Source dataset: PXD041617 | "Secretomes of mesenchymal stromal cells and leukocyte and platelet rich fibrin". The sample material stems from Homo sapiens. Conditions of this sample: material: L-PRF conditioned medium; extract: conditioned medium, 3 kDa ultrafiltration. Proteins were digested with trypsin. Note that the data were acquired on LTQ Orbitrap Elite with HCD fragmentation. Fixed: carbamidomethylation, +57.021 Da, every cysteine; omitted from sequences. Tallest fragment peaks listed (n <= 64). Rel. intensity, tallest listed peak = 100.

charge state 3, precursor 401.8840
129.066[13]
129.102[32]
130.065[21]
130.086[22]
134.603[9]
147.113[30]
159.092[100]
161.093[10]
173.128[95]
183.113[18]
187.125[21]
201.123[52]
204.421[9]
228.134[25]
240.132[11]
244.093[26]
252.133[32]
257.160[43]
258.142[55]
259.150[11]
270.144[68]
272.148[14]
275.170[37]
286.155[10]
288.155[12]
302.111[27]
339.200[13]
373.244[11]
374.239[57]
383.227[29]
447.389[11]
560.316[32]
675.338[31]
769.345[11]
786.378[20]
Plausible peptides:
- VTSIQDWVQK, 0.99
Formula: C54H86N14O17 | Calculated mass: 1202.6295 Da | Bonds covered: 7 of 9 | Source protein: Haptoglobin (HP, P00738) | Order taken from the database: V1-T2, I4-Q5
Interpreted peaks: 159.092 = imm W, 173.128 = a2, 270.144 = b3-H2O, 374.239 = y3, 258.142 = y2-NH3, 201.123 = b2, 257.160 = y2-H2O, 275.170 = y2, 560.316 = y4, 129.102 = y1-H2O, 675.338 = y5, 147.113 = y1, 383.227 = b4-H2O, 302.111 = internal DW, 244.093 = internal QD, 228.134 = internal VQ, 130.086 = y1-NH3, 786.378 = y6-NH3, 183.113 = b2-H2O, 272.148 = y4-NH3²⁺, 288.155 = b3, 286.155 = internal WV